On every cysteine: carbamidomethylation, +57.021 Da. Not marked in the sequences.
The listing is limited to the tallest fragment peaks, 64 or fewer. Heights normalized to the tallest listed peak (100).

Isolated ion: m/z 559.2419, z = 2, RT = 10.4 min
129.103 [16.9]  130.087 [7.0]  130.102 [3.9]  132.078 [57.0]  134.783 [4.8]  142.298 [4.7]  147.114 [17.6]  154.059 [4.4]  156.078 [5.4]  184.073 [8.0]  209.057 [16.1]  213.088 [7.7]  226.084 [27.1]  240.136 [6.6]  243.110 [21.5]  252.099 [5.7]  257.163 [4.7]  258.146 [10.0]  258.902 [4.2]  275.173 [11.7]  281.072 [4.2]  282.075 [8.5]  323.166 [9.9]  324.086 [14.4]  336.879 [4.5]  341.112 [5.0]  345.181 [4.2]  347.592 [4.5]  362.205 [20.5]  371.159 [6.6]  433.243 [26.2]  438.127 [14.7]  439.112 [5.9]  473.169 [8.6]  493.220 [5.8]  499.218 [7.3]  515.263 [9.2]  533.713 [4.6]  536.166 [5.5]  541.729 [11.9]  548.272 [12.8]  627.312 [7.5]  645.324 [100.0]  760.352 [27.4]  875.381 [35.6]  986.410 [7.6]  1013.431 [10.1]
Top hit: NQDDPDASQK
Match probability: 99%
Mods: none
Calculated monoisotopic mass: 1116.4683 Da
Precursor mass error: +0.8 ppm
Intensity explained: 65%
Backbone bonds with an ion: 8 of 9
Precursor neutral mass: 1116.469 Da
What each peak is: y1-H2O (129.103), y1-NH3 (130.087), y1 (147.114), int DP (213.088), b2-NH3 (226.084), b2 (243.110), y2-H2O (257.163), y2-NH3 (258.146), y2 (275.173), y6++ (323.166), b3-NH3 (341.112), y3-NH3 (345.181), y3 (362.205), int PDAS (371.159), y4 (433.243), b4 (473.169), y9-H2O++ (493.220), int PDASQ (499.218), y5 (548.272), y6-H2O (627.312), y6 (645.324), y7 (760.352), y8 (875.381), y9-NH3 (986.410)

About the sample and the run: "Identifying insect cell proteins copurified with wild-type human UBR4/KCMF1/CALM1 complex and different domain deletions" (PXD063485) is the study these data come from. The origin of the sample is Trichoplusia ni. Experimental condition: strain: High Five cells; material: purified recombinant human UBR4/KCMF1/CALM1 complex with copurified insect proteins; extract: HisTrap affinity and size-exclusion purification. Cleaved with trypsin. Data were collected with HCD fragmentation on Orbitrap Exploris 480.